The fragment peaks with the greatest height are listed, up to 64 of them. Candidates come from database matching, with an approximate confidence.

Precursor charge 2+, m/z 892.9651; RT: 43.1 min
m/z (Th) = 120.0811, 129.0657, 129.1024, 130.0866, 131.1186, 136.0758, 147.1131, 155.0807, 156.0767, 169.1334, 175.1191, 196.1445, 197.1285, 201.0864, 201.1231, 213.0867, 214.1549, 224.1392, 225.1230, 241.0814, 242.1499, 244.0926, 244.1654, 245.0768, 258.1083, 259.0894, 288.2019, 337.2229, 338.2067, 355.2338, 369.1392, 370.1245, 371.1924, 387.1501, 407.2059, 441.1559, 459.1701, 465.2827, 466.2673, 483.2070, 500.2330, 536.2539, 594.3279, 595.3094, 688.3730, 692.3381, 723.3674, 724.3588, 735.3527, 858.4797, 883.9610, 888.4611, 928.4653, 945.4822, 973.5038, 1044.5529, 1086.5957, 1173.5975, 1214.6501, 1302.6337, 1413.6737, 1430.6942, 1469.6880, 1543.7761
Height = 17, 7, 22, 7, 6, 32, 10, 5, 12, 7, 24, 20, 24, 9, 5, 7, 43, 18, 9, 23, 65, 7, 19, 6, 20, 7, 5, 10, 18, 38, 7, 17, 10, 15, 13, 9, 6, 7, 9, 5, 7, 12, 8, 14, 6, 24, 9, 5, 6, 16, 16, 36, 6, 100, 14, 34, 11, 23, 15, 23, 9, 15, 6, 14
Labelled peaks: [(175.1191, "y1 +R"), (407.2059, "y3 +TM"), (536.2539, "y4 +E"), (692.3381, "y6 +GV"), (888.4611, "y8 +PV"), (945.4822, "y9 +G"), (1044.5529, "y10 +V"), (1173.5975, "y11 +E"), (1302.6337, "y12 +E"), (1430.6942, "y13 +Q"), (1543.7761, "y14 +L"), (242.1499, "b2 +QL"), (355.2338, "b3 +L"), (1413.6737, "y13-NH3"), (224.1392, "b2-H2O"), (225.1230, "b2-NH3"), (337.2229, "b3-H2O"), (338.2067, "b3-NH3"), (465.2827, "b4-H2O"), (466.2673, "b4-NH3"), (594.3279, "b5-H2O"), (595.3094, "b5-NH3"), (723.3674, "b6-H2O"), (214.1549, "a2"), (883.9610, "p-H2O++"), (155.0807, "GP internal"), (169.1334, "PV-CO internal"), (197.1285, "PV internal"), (258.1083, "QE internal"), (369.1392, "QEE-H2O internal"), (371.1924, "LQE internal"), (387.1501, "QEE internal"), (500.2330, "LQEE internal")]
Best match: QLLQEEVGPVGVETMR
Conf.: 0.99
Mods: none
Chemical formula: C76H129N21O26S
Calculated monoisotopic mass: 1783.9138 Da
Error: +1.0 ppm
Share of listed intensity explained: 67%
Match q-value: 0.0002
Precursor neutral mass: 1783.916 Da

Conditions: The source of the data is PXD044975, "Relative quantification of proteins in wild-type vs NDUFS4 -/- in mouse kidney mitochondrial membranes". Origin (species): Mus musculus. Proteins were digested with trypsin. The instrument in this experiment was Q Exactive HF; ions were fragmented by HCD.